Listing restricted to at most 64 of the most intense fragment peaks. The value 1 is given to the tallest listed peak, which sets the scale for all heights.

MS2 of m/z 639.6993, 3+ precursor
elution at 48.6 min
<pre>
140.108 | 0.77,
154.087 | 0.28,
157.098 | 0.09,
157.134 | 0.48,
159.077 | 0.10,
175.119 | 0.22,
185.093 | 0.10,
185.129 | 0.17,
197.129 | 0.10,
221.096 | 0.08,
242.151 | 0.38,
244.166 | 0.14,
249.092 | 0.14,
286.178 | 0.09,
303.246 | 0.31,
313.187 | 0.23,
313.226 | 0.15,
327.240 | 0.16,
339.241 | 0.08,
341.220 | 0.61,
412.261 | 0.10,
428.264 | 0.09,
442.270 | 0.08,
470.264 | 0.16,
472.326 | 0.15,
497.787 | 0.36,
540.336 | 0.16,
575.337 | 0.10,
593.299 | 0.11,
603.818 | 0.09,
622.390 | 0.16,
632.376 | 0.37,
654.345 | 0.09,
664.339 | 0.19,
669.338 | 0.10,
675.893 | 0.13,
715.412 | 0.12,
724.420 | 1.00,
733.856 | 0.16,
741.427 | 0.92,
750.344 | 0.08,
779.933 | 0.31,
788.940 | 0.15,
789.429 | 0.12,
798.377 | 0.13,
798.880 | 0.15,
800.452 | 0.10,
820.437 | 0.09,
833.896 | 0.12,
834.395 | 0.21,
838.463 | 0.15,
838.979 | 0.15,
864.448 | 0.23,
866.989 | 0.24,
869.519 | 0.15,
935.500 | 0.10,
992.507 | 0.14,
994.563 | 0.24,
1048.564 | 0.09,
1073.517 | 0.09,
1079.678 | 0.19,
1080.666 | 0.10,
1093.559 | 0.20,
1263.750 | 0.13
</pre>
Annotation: 175.12 (y1) | 472.33 (y3) | 741.43 (y6) | 869.52 (y7) | 1079.68 (y9) | 540.34 (y9++) | 1263.75 (y11) | 632.38 (y11++) | 675.89 (y12++) | 724.42 (y13++) | 788.94 (y14++) | 838.46 (y15++) | 866.99 (y16++) | 242.15 (b2) | 341.22 (b3) | 470.26 (b4) | 654.35 (b6) | 935.50 (b9) | 1048.56 (b10) | 779.93 (b15++) | 575.34 (y10-NH3++) | 715.41 (y13-H2O++) | 157.13 (a1) | 313.23 (a3) | 442.27 (a4) | 157.10 (internal GV) | 185.09 (internal PS) | 339.24 (internal PIK)
Call: K[Propionyl]GVEPSPSPIKPGDIK[Propionyl]R (more likely than not); [Propionyl]-KGVEPSPSPIKPGDIK[Propionyl]R (less likely)
The doubt is over which residue is modified.
Protein: Ubiquitin recognition factor in ER-associated degradation protein 1 (UFD1, Q92890)
Protein's organism: Homo sapiens

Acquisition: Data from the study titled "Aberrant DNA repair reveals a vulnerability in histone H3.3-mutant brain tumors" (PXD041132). Organism of origin: Homo sapiens. Sample conditions: strain: U2OS; material: cells (histone gel bands from total extract). Protease used: trypsin. Fragmentation by HCD; spectra measured on Q Exactive HF.